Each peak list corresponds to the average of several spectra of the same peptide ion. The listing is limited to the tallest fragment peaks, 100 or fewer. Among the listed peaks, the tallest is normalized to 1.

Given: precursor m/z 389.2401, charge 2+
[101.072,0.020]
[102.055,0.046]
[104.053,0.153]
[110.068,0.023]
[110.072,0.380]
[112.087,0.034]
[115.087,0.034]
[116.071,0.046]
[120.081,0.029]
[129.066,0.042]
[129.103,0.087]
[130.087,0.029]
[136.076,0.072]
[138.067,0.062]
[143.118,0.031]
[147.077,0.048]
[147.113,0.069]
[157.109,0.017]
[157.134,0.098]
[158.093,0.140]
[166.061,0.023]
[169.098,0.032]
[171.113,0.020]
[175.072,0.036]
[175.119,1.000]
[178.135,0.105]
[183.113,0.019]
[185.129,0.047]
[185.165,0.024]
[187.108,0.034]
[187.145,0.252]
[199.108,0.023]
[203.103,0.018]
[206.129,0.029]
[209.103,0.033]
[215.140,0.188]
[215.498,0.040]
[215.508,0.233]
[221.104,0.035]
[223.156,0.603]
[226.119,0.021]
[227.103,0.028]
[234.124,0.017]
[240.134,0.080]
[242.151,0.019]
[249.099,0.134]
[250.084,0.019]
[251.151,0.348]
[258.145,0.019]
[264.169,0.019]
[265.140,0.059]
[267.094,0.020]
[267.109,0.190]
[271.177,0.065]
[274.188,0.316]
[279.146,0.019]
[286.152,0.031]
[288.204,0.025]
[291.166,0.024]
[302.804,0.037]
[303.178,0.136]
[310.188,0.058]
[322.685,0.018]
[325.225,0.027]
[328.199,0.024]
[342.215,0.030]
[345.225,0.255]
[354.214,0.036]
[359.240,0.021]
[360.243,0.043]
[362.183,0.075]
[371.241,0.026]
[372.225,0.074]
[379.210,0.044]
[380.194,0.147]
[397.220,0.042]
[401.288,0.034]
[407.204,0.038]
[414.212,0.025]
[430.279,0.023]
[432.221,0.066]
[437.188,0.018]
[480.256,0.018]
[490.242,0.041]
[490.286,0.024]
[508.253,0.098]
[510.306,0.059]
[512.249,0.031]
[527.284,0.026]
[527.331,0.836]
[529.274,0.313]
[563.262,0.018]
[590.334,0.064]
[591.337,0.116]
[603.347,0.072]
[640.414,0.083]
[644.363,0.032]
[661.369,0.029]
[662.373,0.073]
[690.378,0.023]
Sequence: HLPAALR
Confidence: near certain, 99%
Other possibilities: none in contention
Modified residues: none
Formula: C35H60N12O8
Calculated monoisotopic mass: 776.4657 Da
Intensity explained: 44%
Backbone bonds with an ion: 6 of 6
Stretches of unproven order: none
Fragment assignments: 110.07 (immonium H), 112.09 (immonium R-NH3), 157.11 (y1-H2O), 157.13 (internal-AL-CO), 158.09 (y1-NH3), 169.10 (internal-PA), 175.12 (y1), 185.13 (internal-AL), 223.16 (a2), 240.13 (internal-PAA), 251.15 (b2), 264.17 (y5^2+), 271.18 (y2-NH3), 288.20 (y2), 342.22 (y3-NH3), 359.24 (y3), 430.28 (y4), 510.31 (y5-NH3), 527.33 (y5), 640.41 (y6)

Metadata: The sample under study is from Escherichia coli. Fragmentation was done with HCD.